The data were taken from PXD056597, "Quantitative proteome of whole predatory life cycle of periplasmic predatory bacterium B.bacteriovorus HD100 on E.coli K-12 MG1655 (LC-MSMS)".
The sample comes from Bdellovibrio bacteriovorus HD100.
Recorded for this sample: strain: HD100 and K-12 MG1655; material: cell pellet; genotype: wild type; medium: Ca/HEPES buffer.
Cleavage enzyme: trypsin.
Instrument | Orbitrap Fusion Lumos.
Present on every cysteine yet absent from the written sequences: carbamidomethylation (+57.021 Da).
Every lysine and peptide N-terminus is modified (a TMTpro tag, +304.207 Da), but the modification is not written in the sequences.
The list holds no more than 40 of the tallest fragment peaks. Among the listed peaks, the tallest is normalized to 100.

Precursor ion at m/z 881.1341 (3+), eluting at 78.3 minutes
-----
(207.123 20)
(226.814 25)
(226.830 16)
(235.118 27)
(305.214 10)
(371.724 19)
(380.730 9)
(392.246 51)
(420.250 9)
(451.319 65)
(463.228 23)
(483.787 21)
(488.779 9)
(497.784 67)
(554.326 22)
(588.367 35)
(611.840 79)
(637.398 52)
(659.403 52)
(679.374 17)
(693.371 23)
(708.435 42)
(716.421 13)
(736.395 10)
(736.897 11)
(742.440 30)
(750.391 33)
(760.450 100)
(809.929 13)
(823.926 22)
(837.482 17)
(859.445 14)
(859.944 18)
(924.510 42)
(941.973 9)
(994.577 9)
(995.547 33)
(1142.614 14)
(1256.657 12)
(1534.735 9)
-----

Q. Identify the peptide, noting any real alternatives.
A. SPVATPHLDYNFASEAWK, probability 99%

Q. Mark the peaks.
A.
- y1, 451.319
- y2, 637.398
- y3, 708.435
- y4, 837.482
- y5, 924.510
- y6, 995.547
- y7, 1142.614
- y8, 1256.657
- y10, 1534.735
- b1, 392.246
- b3, 588.367
- b4, 659.403
- b5, 760.450
- b7++, 497.784
- b8++, 554.326
- b9++, 611.840
- b10++, 693.371
- b11++, 750.391
- b12++, 823.926
- b13++, 859.445
- b5-H2O, 742.440
- b7-H2O++, 488.779
- internal PH-CO, 207.123
- internal PH, 235.118
- internal PHLD, 463.228
- tag ion, 305.214
- b13++ M+1, 859.944

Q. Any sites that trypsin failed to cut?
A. There are none.

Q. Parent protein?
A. Uncharacterized protein (Bd2356, Q6MKN2), residues 64 to 81.

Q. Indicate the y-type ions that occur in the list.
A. y1, y2, y3, y4, y5, y6, y7, y8 and y10.